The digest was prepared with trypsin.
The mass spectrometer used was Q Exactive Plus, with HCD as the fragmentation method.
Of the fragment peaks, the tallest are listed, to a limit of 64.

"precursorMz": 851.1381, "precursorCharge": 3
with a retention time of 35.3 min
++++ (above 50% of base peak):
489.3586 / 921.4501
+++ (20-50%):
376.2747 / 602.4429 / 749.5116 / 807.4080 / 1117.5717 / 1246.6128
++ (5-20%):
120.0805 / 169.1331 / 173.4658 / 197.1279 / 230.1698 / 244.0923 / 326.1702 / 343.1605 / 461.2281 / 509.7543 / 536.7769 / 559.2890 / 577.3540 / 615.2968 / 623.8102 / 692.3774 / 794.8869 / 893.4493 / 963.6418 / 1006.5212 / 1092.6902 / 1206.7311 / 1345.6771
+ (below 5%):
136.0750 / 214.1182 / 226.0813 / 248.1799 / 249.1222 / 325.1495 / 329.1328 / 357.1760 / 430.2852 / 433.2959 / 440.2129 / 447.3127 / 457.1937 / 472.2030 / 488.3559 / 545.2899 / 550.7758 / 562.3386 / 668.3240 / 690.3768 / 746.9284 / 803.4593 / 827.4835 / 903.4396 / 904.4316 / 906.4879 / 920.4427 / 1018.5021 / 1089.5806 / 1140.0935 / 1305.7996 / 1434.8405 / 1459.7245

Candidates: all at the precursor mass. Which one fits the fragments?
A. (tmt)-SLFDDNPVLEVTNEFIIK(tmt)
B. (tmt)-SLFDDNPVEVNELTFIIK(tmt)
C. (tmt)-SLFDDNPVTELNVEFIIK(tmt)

(tmt)-SLFDDNPVEVNELTFIIK(tmt), listed as B.

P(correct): 99%
Fragment matches:
- 120.0805: immonium F
- 169.1331: int(PV-CO)
- 197.1279: int(PV)
- 214.1182: int(VN)
- 226.0813: int(NE-H2O)
- 230.1698: tag ion
- 244.0923: int(NE)
- 249.1222: int(TF)
- 325.1495: int(EVN-H2O)
- 326.1702: int(PVE)
- 343.1605: int(EVN)
- 357.1760: int(NEL)
- 376.2747: y1
- 430.2852: b2
- 440.2129: int(NPVE)
- 472.2030: int(EVNE)
- 489.3586: y2
- 577.3540: b3
- 602.4429: y3
- 668.3240: int(PVEVNE)
- 692.3774: b4
- 749.5116: y4
- 807.4080: b5
- 893.4493: a6
- 903.4396: b6-H2O
- 904.4316: b6-NH3
- 921.4501: b6
- 963.6418: y6
- 1018.5021: b7
- 1089.5806: a8
- 1092.6902: y7
- 1117.5717: b8
- 1206.7311: y8
- 1246.6128: b9
- 1305.7996: y9
- 1345.6771: b10
- 1434.8405: y10
- 1459.7245: b11